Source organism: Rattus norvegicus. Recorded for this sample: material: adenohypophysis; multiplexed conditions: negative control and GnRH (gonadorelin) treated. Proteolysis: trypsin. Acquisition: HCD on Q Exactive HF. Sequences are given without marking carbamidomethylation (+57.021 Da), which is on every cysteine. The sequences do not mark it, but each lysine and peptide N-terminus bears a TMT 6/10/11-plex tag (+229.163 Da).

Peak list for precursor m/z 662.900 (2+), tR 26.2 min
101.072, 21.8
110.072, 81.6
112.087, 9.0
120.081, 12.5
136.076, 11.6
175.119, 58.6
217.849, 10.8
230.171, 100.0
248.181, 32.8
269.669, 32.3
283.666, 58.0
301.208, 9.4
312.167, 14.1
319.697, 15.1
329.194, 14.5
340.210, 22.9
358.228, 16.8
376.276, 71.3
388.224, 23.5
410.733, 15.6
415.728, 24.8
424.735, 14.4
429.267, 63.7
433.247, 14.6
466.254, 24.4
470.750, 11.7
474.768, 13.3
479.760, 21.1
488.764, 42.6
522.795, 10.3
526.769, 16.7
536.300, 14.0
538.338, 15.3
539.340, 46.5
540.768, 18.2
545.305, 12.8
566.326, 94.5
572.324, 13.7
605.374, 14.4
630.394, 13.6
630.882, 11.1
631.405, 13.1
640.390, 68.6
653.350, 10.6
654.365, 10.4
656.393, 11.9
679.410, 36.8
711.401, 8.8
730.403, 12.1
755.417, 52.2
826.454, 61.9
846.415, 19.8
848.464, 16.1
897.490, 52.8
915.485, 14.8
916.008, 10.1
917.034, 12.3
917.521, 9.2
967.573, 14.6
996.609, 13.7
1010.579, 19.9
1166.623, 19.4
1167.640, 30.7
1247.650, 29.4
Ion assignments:
m/z 175.119: y1+ +R
m/z 329.194: y3+ +PG
m/z 967.573: y9+
m/z 358.228: b1+ +Q
m/z 429.267: b2+ +A
m/z 656.393: b4+ +VQ
m/z 996.609: b7+ +VLQ
m/z 312.167: y3-NH3+
m/z 101.072: immonium Q
m/z 112.087: immonium R-NH3
m/z 230.171: whole tag
Interpretation: QAVQVLQPGR 90%
Mods: only the fixed ones | Theoretical neutral mass: 1323.7826 Da | Intensity explained: 20% | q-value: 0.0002 | Precursor neutral mass: 1323.785 Da | Order taken from the database: V3-Q4, V5-Q7, P8-G9